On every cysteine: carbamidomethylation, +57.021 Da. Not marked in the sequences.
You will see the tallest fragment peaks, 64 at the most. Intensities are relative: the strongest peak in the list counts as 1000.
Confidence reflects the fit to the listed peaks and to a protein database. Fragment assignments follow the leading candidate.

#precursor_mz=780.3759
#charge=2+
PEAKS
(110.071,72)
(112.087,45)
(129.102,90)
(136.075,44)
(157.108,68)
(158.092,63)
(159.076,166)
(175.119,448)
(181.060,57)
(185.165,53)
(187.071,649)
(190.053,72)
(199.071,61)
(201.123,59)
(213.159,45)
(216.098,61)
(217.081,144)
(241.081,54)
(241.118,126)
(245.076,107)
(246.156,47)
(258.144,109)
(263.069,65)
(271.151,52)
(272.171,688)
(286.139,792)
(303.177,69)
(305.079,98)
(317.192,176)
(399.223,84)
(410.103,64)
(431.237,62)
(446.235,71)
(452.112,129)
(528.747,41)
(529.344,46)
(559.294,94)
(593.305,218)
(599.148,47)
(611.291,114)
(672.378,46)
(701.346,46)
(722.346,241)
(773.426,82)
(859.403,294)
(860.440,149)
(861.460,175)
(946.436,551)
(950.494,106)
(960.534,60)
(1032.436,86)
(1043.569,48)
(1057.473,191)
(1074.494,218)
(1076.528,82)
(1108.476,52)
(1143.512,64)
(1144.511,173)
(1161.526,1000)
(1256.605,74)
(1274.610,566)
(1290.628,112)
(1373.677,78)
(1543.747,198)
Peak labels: [(175.119, "y1 +R"), (246.156, "y2 +A"), (317.192, "y3 +A"), (446.235, "y4 +E"), (593.305, "y5 +F"), (722.346, "y6 +E"), (859.403, "y7 +H"), (946.436, "y8 +S"), (1074.494, "y9 +Q"), (1161.526, "y10 +S"), (1274.610, "y11 +L"), (1373.677, "y12 +V"), (187.071, "b2 +DA"), (286.139, "b3 +V"), (399.223, "b4 +L"), (701.346, "b7 +SQS"), (157.108, "y1-H2O"), (158.092, "y1-NH3"), (1057.473, "y9-NH3"), (528.747, "y9-H2O^2+"), (1143.512, "y10-H2O"), (1256.605, "y11-H2O"), (159.076, "a2"), (258.144, "a3"), (185.165, "int(VL-CO)"), (201.123, "int(LS)"), (213.159, "int(VL)"), (216.098, "int(SQ)"), (110.071, "H immonium"), (112.087, "R-NH3 immonium")]
Possible sequences:
- DAVLSQSHEFEAAR	almost certain, 99%
Molecular formula: C66H102N20O24
Monoisotopic mass: 1558.7376 Da
Precursor mass error: -0.2 ppm
Share of listed intensity explained: 64%
Precursor neutral mass: 1558.737 Da

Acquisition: Organisms in this study: Spodoptera frugiperda and Trichoplusia ni. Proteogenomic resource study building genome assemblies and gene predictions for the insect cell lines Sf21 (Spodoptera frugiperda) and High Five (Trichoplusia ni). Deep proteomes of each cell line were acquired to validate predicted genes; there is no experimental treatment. Sample details: strain: Sf21; material: cells; extract: tryptic peptides, high pH reversed-phase prefractionated; method: MaxQuant Andromeda peak list, HCD FTMS. Proteins were cut into peptides with trypsin. Fragment m/z values are singly charged equivalents where a charge could be assigned, and as recorded otherwise.